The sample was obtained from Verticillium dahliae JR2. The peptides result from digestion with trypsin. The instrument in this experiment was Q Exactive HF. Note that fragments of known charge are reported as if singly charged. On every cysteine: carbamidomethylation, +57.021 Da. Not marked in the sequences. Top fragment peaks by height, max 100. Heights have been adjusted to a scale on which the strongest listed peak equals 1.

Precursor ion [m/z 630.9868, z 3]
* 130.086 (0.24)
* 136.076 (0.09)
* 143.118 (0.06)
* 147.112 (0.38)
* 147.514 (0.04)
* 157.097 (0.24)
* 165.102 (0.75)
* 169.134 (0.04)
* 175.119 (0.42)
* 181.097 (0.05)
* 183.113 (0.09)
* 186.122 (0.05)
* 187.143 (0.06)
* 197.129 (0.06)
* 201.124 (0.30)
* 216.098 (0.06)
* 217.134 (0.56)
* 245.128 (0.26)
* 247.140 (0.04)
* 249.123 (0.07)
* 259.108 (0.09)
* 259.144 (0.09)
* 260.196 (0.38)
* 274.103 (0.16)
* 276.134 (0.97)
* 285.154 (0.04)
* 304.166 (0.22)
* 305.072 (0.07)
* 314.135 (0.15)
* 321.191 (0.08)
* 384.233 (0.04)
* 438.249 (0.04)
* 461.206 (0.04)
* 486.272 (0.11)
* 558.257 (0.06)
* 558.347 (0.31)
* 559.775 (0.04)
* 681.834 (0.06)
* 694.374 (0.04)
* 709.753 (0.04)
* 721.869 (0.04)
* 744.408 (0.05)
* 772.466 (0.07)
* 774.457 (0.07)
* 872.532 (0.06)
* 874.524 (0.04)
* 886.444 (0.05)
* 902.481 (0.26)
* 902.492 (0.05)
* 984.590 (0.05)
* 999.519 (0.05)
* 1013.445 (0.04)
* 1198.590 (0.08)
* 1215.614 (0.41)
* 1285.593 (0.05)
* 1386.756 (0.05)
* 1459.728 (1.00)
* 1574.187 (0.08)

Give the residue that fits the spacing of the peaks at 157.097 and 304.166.
Measured gap 147.069 versus residue mass 147.068: a match to phenylalanine (F).

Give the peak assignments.
1459.728: y13; 175.119: y1; 1215.614: y11; 558.347: y4; 902.481: y8; 157.097: b2; 304.166: b3; 274.103: int. DTG; 314.135: int. PTD; 1198.590: y11-NH3; 558.257: int. PFPTD; 744.408: y6; 384.233: int. NLR; 559.775: y10++; 461.206: int. FPTD

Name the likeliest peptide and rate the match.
{"GVFQPFPTDTGADNLRR": "firm"}

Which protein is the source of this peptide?
Uncharacterized protein (BJF96_g8375, A0A2J8FEZ9), residues 57 to 73 (other genes whose proteins hold it: 1).

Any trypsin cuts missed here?
1, after R16.

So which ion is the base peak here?
At m/z 1459.728: y13, corresponding to the last 13 residues (PFPTDTGADNLRR), charge 1+.

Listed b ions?
b2 and b3.